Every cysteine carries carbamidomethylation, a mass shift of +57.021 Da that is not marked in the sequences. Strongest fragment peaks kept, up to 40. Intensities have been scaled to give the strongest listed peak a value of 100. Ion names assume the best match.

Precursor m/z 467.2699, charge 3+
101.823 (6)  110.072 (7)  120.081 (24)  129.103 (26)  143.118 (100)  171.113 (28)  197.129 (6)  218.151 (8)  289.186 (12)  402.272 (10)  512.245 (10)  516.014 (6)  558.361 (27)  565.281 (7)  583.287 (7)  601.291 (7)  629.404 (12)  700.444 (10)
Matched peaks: a(2) at 143.118; b(2) at 171.113; y(6) at 558.361; y(1)-18 at 129.103; y(7) at 629.404; y(3) at 289.186; y(4) at 402.272; y(8) at 700.444; b(7)-18 at 512.245; y(2) at 218.151; b(8)-18 at 583.287; b(8) at 601.291
Sequences that fit:
- GLGSSGAAVAAGVLAAK	99%
Mods: none | Precursor error: +3.4 ppm | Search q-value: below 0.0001 | Protein match: Homoserine kinase (thrB, A0AAJ5V917) | Position in protein: 107-123 | Neutral mass: 1398.788 Da | Order taken from the database: G1-L2, G3-A8, G12-V13, A16-K17

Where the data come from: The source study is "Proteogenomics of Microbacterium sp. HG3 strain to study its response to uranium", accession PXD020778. Sample from Microbacterium sp. enzyme=trypsin. Data were collected on Q Exactive HF.